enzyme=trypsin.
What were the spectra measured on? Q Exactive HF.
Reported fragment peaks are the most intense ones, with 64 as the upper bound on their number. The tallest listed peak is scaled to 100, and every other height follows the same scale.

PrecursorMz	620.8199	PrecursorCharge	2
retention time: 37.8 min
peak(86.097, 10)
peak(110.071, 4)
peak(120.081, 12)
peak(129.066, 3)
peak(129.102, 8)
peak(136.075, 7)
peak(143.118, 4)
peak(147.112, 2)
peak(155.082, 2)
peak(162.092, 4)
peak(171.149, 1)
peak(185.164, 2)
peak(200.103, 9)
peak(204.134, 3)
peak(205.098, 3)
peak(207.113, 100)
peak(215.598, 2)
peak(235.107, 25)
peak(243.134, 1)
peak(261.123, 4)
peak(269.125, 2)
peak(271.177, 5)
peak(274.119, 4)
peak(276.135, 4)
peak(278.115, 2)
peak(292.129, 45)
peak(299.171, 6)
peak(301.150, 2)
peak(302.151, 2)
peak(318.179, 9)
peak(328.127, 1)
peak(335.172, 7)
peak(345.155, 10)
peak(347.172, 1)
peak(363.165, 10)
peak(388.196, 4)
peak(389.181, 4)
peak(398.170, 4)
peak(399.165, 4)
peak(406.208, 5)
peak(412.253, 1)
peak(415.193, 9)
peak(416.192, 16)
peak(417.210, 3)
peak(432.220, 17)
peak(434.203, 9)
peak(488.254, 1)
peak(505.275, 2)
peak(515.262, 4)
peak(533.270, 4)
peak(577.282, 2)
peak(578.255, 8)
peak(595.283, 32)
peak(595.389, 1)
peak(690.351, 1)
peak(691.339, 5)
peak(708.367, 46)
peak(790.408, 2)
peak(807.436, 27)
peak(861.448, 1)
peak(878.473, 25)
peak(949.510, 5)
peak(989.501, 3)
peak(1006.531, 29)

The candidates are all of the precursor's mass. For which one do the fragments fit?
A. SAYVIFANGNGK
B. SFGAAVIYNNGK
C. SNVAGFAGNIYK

SFGAAVIYNNGK, choice B.

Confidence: 99%
Peak annotations: 147.112 y1, 204.134 y2, 318.179 y3, 432.220 y4, 595.283 y5, 708.367 y6, 807.436 y7, 878.473 y8, 949.510 y9, 1006.531 y10, 235.107 b2, 292.129 b3, 363.165 b4, 434.203 b5, 533.270 b6, 129.102 y1-H2O, 301.150 y3-NH3, 415.193 y4-NH3, 578.255 y5-NH3, 691.339 y6-NH3, 790.408 y7-NH3, 861.448 y8-NH3, 989.501 y10-NH3, 274.119 b3-H2O, 345.155 b4-H2O, 416.192 b5-H2O, 515.262 b6-H2O, 207.113 a2, 335.172 a4, 406.208 a5, 505.275 a6, 129.066 int. GA, 200.103 int. GAA, 205.098 int. FG, 276.135 int. FGA, 278.115 int. YN, 299.171 int. GAAV, 347.172 int. FGAA, 86.097 imm L/I, 120.081 imm F, 136.075 imm Y